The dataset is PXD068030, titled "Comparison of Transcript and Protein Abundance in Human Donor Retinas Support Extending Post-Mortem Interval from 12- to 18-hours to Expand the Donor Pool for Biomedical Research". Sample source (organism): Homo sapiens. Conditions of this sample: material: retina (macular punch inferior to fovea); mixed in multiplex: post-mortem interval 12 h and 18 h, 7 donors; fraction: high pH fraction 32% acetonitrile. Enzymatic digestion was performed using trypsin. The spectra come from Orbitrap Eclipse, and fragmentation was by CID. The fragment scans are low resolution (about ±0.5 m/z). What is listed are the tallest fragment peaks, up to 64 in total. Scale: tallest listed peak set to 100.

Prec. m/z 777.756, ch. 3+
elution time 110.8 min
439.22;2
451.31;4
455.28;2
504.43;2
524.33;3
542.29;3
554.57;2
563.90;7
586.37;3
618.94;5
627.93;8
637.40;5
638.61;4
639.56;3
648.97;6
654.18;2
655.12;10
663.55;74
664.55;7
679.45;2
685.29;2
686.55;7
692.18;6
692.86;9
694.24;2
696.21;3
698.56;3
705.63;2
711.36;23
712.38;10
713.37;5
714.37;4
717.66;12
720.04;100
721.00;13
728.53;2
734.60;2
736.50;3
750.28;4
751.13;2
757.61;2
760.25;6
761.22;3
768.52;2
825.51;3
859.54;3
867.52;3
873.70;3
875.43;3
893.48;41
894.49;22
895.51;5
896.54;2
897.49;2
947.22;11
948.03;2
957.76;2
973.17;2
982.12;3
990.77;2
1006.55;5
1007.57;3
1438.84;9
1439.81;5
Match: (tmtpro)-QYASLTGTQALPPLFSLGY
Match probability: 90%
Also possible: -
Modified residues: a TMTpro tag on the N-terminus | Share of listed intensity explained: 63% | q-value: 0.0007 | Source protein: Neutral alpha-glucosidase AB (GANAB, Q14697) | Position in protein: 378-396 | Species: Homo sapiens | Observed mass: 2330.246 Da | Stretches of unproven order: Q1-L5, T6-Q9, P12-L14, L17-Y19
Identified fragments:
mz,ion
586.37,y5
618.94,b9-H2O++
627.93,b9++
663.55,b10++
711.36,b11-H2O++ or b11-NH3++
720.04,b11++
736.50,b4-H2O
867.52,b5
873.70,b14++
875.43,y8-H2O
893.48,y8
894.49,y8 isotope
947.22,b15++
990.77,b16++
1006.55,y9
1438.84,b11
1439.81,b11 isotope